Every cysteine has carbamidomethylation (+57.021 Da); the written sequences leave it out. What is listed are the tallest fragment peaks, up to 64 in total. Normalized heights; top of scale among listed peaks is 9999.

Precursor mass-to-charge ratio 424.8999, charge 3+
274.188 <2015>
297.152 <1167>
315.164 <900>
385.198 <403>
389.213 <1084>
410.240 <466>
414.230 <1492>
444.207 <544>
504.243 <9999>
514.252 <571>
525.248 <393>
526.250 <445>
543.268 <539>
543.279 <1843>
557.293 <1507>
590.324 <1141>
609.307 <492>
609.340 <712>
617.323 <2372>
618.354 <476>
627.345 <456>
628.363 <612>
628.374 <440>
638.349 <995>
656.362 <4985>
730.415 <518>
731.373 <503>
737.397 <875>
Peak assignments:
274.19,y2+
389.21,y3+
504.24,y4+
617.32,y5+
730.42,y6+
315.16,b3+
414.23,b4+
543.28,b5+
656.36,b6+
297.15,b3-H2O+
526.25,b5-NH3+
638.35,b6-H2O+
628.36,a6+
Top hit: GKEVELIDDVR, 99%
Mods: none | Error: +4.5 ppm | Bond coverage: 7 of 10 | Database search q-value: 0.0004 | Neutral mass: 1271.678 Da | Order not fixed by the main ion series: G1-E3, V10-R11

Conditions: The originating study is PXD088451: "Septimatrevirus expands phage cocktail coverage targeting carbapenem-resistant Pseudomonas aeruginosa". Protein digestion was performed with trypsin. Run on timsTOF HT.